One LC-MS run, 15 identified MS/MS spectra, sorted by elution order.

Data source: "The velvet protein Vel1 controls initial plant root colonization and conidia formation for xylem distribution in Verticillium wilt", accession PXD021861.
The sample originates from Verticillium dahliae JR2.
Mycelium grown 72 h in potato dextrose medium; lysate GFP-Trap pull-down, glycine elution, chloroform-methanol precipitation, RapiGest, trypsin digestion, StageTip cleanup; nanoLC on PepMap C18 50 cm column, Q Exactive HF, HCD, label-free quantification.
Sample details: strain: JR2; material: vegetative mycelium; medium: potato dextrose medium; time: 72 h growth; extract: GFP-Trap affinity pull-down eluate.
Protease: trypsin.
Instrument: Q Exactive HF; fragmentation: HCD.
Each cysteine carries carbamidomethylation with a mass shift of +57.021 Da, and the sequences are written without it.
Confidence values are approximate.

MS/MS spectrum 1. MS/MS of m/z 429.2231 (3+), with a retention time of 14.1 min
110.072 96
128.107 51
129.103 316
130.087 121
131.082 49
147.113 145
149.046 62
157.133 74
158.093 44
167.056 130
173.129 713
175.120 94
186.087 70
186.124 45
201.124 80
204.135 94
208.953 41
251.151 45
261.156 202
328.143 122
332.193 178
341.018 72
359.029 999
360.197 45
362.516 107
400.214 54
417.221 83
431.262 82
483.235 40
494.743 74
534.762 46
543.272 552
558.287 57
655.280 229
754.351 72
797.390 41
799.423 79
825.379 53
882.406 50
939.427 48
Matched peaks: 147.113 (y1 +K); 204.135 (y2 +G); 261.156 (y3 +G); 131.082 (y3^2); 332.193 (y4 +A); 431.262 (y5 +V); 494.743 (y11^2); 543.272 (y12^2 +P); 362.516 (y12^3); 400.214 (y13^3 +I); 201.124 (b2 +SI); 129.103 (y1-H2O); 130.087 (y1-NH3); 186.124 (y2-H2O); 534.762 (y12-NH3^2); 173.129 (a2); 186.087 (int AGG); 483.235 (int PGRGD)
ID: SIPGRGDGDVAGGK - 99%
Matched intensity: 53%
Taxon: Verticillium dahliae
Neutral mass: 1284.647 Da

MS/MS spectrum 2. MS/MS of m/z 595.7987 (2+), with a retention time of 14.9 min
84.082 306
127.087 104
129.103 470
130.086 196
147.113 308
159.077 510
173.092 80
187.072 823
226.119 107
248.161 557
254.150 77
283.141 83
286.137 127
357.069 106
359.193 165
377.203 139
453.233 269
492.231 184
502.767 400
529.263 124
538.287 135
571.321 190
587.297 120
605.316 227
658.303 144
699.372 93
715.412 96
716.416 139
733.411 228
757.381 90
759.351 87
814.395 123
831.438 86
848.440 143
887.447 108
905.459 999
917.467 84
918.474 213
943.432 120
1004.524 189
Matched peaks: 147.113 (y1 +K); 248.161 (y2 +T); 377.203 (y3 +E); 492.231 (y4 +D); 605.316 (y5 +L); 733.411 (y6 +K); 848.440 (y7 +D); 905.459 (y8 +G); 453.233 (y8^2); 1004.524 (y9 +V); 502.767 (y9^2); 538.287 (y10^2 +A); 187.072 (b2 +DA); 286.137 (b3 +V); 699.372 (b7); 814.395 (b8 +D); 943.432 (b9 +E); 129.103 (y1-H2O); 130.086 (y1-NH3); 359.193 (y3-H2O); 887.447 (y8-H2O); 159.077 (a2); 84.082 (imm. K-NH3)
ID: DAVGDKLDETK - 99%
Matched intensity: 78%
Taxon: Verticillium dahliae
Neutral mass: 1189.583 Da

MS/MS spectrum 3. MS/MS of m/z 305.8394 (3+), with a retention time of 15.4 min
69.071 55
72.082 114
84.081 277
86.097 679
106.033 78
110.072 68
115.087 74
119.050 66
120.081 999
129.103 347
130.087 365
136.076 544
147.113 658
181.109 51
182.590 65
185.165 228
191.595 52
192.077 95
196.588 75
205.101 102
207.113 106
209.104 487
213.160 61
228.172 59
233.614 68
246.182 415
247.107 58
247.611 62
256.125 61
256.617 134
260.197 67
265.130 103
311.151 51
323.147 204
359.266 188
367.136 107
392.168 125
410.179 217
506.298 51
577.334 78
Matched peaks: 147.113 (y1 +K); 246.182 (y2 +V); 359.266 (y3 +I); 209.104 (b2 +AH); 323.147 (b3 +N); 410.179 (b4 +S); 129.103 (y1-H2O); 130.087 (y1-NH3); 228.172 (y2-H2O); 392.168 (b4-H2O); 196.588 (b4-H2O^2); 181.109 (a2); 185.165 (int IV-CO); 213.160 (int IV); 72.082 (imm. V); 84.081 (imm. K-NH3); 86.097 (imm. L/I); 110.072 (imm. H); 120.081 (imm. F)
ID: AHNSFIVK - 99%
Matched intensity: 73%
Taxon: Verticillium dahliae
Neutral mass: 914.496 Da

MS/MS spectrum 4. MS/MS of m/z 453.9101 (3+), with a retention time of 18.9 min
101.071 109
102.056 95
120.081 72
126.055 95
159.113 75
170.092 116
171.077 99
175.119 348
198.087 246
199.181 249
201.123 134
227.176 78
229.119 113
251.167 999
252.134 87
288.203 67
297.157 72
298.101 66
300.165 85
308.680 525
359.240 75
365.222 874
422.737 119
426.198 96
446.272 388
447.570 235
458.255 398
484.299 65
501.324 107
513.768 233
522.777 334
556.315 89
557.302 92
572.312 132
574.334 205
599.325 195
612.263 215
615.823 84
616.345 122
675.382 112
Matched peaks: 175.119 (y1 +R); 288.203 (y2 +I); 359.240 (y3 +A); 446.272 (y4 +S); 574.334 (y5 +Q); 675.382 (y6 +T); 227.176 (b2 +LI); 556.315 (b5 +NSQ); 557.302 (y5-NH3); 199.181 (a2); 101.071 (imm. Q); 102.056 (imm. E)
ID: LINSQETQSAIR - 90%
Matched intensity: 24%
Neutral mass: 1358.708 Da

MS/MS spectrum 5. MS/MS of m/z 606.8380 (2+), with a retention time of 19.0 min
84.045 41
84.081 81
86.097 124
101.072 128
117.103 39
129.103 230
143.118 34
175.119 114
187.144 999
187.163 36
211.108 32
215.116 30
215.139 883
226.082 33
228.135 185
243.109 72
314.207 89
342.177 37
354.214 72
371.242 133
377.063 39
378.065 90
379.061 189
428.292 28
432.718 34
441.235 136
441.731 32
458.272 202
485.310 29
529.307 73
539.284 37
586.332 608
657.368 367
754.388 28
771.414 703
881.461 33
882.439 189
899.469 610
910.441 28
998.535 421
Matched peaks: 175.119 (y1 +R); 371.242 (y3 +PV); 458.272 (y4 +S); 529.307 (y5 +A); 586.332 (y6 +G); 657.368 (y7 +A); 771.414 (y8 +N); 899.469 (y9 +Q); 998.535 (y10 +V); 215.139 (b2 +TL); 314.207 (b3 +V); 354.214 (y3-NH3); 754.388 (y8-NH3); 881.461 (y9-H2O); 882.439 (y9-NH3); 441.235 (y9-H2O^2); 539.284 (b5-NH3); 187.144 (a2); 215.116 (int QN-CO); 228.135 (int VQ); 243.109 (int QN); 342.177 (int VQN); 84.045 (imm. Q-NH3); 86.097 (imm. L/I); 101.072 (imm. Q)
ID: TLVQNAGASPVR - 99%
Matched intensity: 87%
Taxon: Verticillium dahliae
Neutral mass: 1211.661 Da

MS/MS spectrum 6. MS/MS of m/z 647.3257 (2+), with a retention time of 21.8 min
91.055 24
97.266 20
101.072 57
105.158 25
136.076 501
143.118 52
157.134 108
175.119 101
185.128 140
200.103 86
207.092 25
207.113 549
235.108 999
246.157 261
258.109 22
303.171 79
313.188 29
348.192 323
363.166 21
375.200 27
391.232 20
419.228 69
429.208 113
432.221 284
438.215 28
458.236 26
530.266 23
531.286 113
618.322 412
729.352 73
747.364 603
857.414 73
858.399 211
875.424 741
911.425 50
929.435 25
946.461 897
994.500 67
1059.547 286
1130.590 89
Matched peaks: 175.119 (y1 +R); 246.157 (y2 +A); 375.200 (y3 +E); 432.221 (y4 +G); 531.286 (y5 +V); 618.322 (y6 +S); 747.364 (y7 +E); 875.424 (y8 +Q); 438.215 (y8^2); 946.461 (y9 +A); 1059.547 (y10 +L); 1130.590 (y11 +A); 235.108 (b2 +YA); 348.192 (b3 +L); 419.228 (b4 +A); 729.352 (y7-H2O); 857.414 (y8-H2O); 858.399 (y8-NH3); 429.208 (y8-H2O^2); 929.435 (y9-NH3); 207.113 (a2); 391.232 (a4); 157.134 (int AL-CO); 185.128 (int AL); 200.103 (int AQ); 258.109 (int QE); 313.188 (int LAQ); 101.072 (imm. Q); 136.076 (imm. Y)
ID: YALAQESVGEAR - 99%
Matched intensity: 95%
Neutral mass: 1292.637 Da

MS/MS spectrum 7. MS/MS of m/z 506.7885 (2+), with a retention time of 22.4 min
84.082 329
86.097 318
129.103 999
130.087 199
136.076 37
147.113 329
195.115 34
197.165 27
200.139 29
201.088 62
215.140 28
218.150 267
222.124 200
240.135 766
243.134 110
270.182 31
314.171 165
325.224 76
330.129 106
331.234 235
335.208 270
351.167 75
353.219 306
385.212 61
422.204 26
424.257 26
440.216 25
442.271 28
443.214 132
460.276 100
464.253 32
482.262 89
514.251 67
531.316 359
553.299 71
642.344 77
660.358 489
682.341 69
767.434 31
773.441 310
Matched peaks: 147.113 (y1 +K); 218.150 (y2 +A); 331.234 (y3 +L); 460.276 (y4 +E); 531.316 (y5 +A); 660.358 (y6 +E); 773.441 (y7 +I); 240.135 (b2 +(pyro)-QK); 353.219 (b3 +I); 482.262 (b4 +E); 553.299 (b5 +A); 682.341 (b6 +E); 129.103 (y1-H2O); 130.087 (y1-NH3); 200.139 (y2-H2O); 442.271 (y4-H2O); 642.344 (y6-H2O); 222.124 (b2-H2O); 335.208 (b3-H2O); 464.253 (b4-H2O); 325.224 (a3); 201.088 (int EA); 215.140 (int IE-CO); 243.134 (int IE); 314.171 (int IEA); 330.129 (int EAE); 385.212 (int AELA); 443.214 (int IEAE); 84.082 (imm. K-NH3); 86.097 (imm. L/I)
ID: (pyro)-QKIEAELAK - 99%
Matched intensity: 95%
Taxon: Verticillium dahliae
Neutral mass: 1011.562 Da

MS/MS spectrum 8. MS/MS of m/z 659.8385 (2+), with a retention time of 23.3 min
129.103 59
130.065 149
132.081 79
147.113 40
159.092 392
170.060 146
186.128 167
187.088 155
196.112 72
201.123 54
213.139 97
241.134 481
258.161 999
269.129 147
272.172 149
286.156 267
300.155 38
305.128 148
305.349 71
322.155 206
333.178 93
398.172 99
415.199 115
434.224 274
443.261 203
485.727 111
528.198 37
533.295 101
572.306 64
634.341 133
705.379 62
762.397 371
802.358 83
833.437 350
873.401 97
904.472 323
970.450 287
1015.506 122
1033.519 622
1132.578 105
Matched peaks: 147.113 (y1 +K); 333.178 (y3 +GE); 434.224 (y4 +T); 533.295 (y5 +V); 634.341 (y6 +T); 705.379 (y7 +A); 762.397 (y8 +G); 833.437 (y9 +A); 904.472 (y10 +A); 1033.519 (y11 +E); 1132.578 (y12 +V); 286.156 (b2 +WV); 415.199 (b3 +E); 129.103 (y1-H2O); 1015.506 (y11-H2O); 258.161 (a2); 201.123 (int TV); 300.155 (int VEA); 159.092 (imm. W)
ID: WVEAAGATVTGEK - 99%
Matched intensity: 60%
Taxon: Verticillium dahliae
Neutral mass: 1317.662 Da

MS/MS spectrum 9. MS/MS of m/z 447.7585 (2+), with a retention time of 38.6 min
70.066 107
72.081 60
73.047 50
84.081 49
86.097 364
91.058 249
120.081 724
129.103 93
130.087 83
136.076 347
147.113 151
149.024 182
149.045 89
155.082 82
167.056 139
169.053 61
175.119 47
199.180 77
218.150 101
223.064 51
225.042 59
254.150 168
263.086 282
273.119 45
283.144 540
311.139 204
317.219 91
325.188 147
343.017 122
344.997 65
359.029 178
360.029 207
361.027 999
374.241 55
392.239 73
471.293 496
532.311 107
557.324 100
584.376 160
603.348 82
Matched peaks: 147.113 (y1 +K); 218.150 (y2 +A); 317.219 (y3 +V); 374.241 (y4 +G); 471.293 (y5 +P); 584.376 (y6 +I); 311.139 (b2 +FY); 129.103 (y1-H2O); 130.087 (y1-NH3); 283.144 (a2); 155.082 (int PG); 254.150 (int PGV); 325.188 (int PGVA); 70.066 (imm. P); 72.081 (imm. V); 84.081 (imm. K-NH3); 86.097 (imm. L/I); 120.081 (imm. F); 136.076 (imm. Y)
ID: FYIPGVAK - 99%
Matched intensity: 55%
Taxon: Verticillium dahliae
Neutral mass: 893.502 Da

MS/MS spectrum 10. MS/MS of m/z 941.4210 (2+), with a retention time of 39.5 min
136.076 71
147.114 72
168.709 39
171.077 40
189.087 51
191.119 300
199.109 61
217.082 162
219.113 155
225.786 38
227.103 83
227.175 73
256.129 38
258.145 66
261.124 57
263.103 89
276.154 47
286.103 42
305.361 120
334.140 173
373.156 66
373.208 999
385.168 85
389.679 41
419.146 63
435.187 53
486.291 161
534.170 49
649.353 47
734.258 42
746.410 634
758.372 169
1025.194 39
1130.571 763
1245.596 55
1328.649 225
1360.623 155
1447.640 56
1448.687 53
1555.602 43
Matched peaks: 147.114 (y1 +K); 276.154 (y2 +E); 373.208 (y3 +P); 486.291 (y4 +L); 649.353 (y5 +Y); 746.410 (y6 +P); 1130.571 (y10); 1245.596 (y11 +D); 1360.623 (y12 +D); 1447.640 (y13 +S); 219.113 (b2 +AF); 334.140 (b3 +D); 435.187 (b4 +T); 258.145 (y2-H2O); 734.258 (b7-H2O); 191.119 (a2); 171.077 (int TS-H2O); 189.087 (int TS); 199.109 (int EP-CO); 217.082 (int DT); 227.103 (int EP); 256.129 (int PSA); 261.124 (int PY); 263.103 (int FD); 385.168 (int PSAE); 136.076 (imm. Y)
ID: AFDTSDDPSAEPYLPEK - 99%
Matched intensity: 81%
Taxon: Verticillium dahliae
Neutral mass: 1880.827 Da

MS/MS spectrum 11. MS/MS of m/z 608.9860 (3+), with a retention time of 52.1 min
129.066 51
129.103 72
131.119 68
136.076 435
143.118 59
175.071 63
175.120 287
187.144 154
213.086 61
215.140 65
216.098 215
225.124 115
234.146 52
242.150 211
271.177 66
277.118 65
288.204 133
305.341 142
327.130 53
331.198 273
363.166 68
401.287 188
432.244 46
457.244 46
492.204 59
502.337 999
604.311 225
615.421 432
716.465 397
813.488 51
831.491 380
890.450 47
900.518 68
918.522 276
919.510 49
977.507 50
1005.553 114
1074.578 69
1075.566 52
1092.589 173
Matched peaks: 175.120 (y1 +R); 288.204 (y2 +L); 401.287 (y3 +L); 502.337 (y4 +T); 615.421 (y5 +L); 716.465 (y6 +T); 831.491 (y7 +D); 918.522 (y8 +S); 1005.553 (y9 +S); 1092.589 (y10 +S); 242.150 (b2 +LQ); 457.244 (b4 +TN); 604.311 (b5 +F); 271.177 (y2-NH3); 813.488 (y7-H2O); 900.518 (y8-H2O); 1074.578 (y10-H2O); 1075.566 (y10-NH3); 225.124 (b2-NH3); 175.071 (int SS); 187.144 (int TL-CO); 215.140 (int TL); 216.098 (int TN); 277.118 (int FE); 363.166 (int TNF)
ID: LQTNFESSSDTLTLLR - 99%
Matched intensity: 76%
Neutral mass: 1823.936 Da

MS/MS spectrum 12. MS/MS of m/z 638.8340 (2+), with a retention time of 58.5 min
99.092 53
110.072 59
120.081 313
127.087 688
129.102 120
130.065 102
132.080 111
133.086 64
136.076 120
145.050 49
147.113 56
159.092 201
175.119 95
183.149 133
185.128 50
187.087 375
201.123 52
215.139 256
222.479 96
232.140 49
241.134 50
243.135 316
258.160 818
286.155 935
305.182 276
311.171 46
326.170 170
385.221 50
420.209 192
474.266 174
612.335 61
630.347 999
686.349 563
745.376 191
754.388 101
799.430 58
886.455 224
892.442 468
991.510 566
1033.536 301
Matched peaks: 147.113 (y1 +K); 305.182 (y3 +GT); 420.209 (y4 +D); 630.347 (y6 +PI); 745.376 (y7 +D); 892.442 (y8 +F); 991.510 (y9 +V); 286.155 (b2 +VW); 385.221 (b3 +V); 129.102 (y1-H2O); 612.335 (y6-H2O); 258.160 (a2); 326.170 (int DPI); 120.081 (imm. F); 159.092 (imm. W)
ID: VWVFDPIDGTK - 99%
Matched intensity: 56%
Neutral mass: 1275.653 Da

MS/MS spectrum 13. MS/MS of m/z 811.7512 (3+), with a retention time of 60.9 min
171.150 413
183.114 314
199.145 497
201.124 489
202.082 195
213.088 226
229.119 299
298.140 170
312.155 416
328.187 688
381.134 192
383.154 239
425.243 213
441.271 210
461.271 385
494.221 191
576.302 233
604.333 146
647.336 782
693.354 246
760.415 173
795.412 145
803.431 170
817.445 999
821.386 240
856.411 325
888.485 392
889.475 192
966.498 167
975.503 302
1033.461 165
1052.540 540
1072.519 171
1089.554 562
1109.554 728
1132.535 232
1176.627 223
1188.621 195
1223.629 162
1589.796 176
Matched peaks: 461.271 (y4); 576.302 (y5 +D); 647.336 (y6 +A); 760.415 (y7 +I); 817.445 (y8 +G); 888.485 (y9 +A); 975.503 (y10 +S); 1089.554 (y11 +N); 1188.621 (y12 +V); 199.145 (b2 +VV); 328.187 (b3 +E); 441.271 (b4 +L); 604.333 (b5 +Y); 821.386 (b7 +GC); 1033.461 (b9 +PD); 1132.535 (b10 +V); 1072.519 (y11-NH3); 1109.554 (y21-NH3^2); 171.150 (a2); 201.124 (int VE-CO); 202.082 (int NS); 213.088 (int PD); 229.119 (int VE); 312.155 (int PDV); 425.243 (int PDVL)
ID: VVELYGCPDVLVNSAGIADSNIK - 99%
Matched intensity: 73%
Taxon: Verticillium dahliae
Neutral mass: 2432.232 Da

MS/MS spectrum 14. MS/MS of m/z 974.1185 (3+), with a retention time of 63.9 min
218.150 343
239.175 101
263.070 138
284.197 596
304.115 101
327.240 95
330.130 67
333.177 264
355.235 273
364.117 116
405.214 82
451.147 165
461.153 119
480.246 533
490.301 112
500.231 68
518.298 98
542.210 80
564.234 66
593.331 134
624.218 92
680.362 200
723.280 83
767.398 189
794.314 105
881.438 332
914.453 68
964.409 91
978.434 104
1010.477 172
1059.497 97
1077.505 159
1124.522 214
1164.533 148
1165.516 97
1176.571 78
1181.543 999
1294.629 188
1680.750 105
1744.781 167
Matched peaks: 218.150 (y2 +AK); 333.177 (y3 +D); 480.246 (y4 +F); 593.331 (y5 +I); 680.362 (y6 +S); 767.398 (y7 +S); 881.438 (y8 +N); 1010.477 (y9 +E); 1124.522 (y10 +N); 1181.543 (y11 +G); 1294.629 (y12 +I); 1744.781 (y16); 284.197 (b3 +GIL); 355.235 (b4 +A); 518.298 (b5 +Y); 978.434 (b9); 1077.505 (b10 +V); 1176.571 (b11 +V); 1059.497 (b10-H2O); 327.240 (a4); 490.301 (a5); 263.070 (int DM(ox)); 304.115 (int STD); 330.130 (int DDV); 364.117 (int TDM(ox)); 451.147 (int STDM(ox)); 461.153 (int TEDD)
ID: GILAYTEDDVVSTDM(ox)IGNENSSIFDAK - 99%
Matched intensity: 84%
Taxon: Verticillium dahliae
Neutral mass: 2919.334 Da

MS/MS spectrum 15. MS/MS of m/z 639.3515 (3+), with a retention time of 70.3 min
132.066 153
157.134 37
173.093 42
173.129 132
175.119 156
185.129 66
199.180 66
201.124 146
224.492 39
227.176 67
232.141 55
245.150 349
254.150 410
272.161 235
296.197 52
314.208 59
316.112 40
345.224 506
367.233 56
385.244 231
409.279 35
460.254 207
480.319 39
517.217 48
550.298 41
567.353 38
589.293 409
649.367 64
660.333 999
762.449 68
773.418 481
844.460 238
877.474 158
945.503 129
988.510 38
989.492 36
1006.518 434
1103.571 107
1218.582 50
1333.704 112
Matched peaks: 175.119 (y1 +R); 232.141 (y2 +G); 345.224 (y3 +I); 460.254 (y4 +D); 589.293 (y5 +E); 660.333 (y6 +A); 773.418 (y7 +I); 844.460 (y8 +A); 945.503 (y9 +T); 1103.571 (y11 +GT); 272.161 (b3 +ASI); 385.244 (b4 +L); 254.150 (b3-H2O); 367.233 (b4-H2O); 480.319 (b5-H2O); 567.353 (b6-H2O); 157.134 (int AI-CO); 173.093 (int TA); 173.129 (int SI-CO); 185.129 (int AI); 199.180 (int IL-CO); 201.124 (int SI); 227.176 (int IL); 296.197 (int SIL-H2O); 314.208 (int SIL); 316.112 (int AED)
ID: ASILLSLDGTTAIAEDIGR - 99%
Matched intensity: 75%
Taxon: Verticillium dahliae
Neutral mass: 1915.033 Da